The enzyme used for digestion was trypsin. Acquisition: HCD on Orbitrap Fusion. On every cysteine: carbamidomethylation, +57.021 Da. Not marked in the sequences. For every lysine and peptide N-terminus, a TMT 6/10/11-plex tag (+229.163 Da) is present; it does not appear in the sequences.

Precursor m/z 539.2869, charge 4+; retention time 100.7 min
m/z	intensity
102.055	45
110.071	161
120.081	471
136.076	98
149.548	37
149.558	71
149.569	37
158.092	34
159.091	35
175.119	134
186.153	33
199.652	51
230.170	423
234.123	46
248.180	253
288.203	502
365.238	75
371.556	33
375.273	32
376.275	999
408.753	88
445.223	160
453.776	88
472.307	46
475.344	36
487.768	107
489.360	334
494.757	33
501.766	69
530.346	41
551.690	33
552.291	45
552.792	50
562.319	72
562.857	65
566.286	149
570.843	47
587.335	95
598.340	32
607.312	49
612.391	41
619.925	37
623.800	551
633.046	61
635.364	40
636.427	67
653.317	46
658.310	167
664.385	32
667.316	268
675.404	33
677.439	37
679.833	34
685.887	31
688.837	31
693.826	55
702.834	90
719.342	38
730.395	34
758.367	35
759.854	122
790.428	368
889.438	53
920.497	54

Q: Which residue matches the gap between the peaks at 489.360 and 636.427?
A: The interval measures 147.067 and matches phenylalanine (F), residue mass 147.068.

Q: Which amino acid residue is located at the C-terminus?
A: K (lysine).

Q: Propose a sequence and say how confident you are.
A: REEMNLEDSANFIK
Estimated confidence: very strong, 99%

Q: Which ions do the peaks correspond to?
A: imm E = 102.055; imm F = 120.081; intact tag = 230.170; y1+ = 376.275; b5++ = 445.223; y2+ = 489.360; b6++ = 501.766; b7++ = 566.286; b8++ = 623.800; y3+ = 636.427; b9-H2O++ = 658.310; b9++ = 667.316; b10-H2O++ = 693.826; b10++ = 702.834; b4-NH3+ = 758.367; b11++ = 759.854; b5+ = 889.438

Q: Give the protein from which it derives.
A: Sarcoplasmic/endoplasmic reticulum calcium ATPase 2 (ATP2A2, P11607), residues 572 to 585 (not unique: other genes encoding it, 4).

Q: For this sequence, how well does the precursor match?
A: The error is -0.3 ppm, given a calculated m/z of 539.2871.

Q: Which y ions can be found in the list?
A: y1, y2 and y3.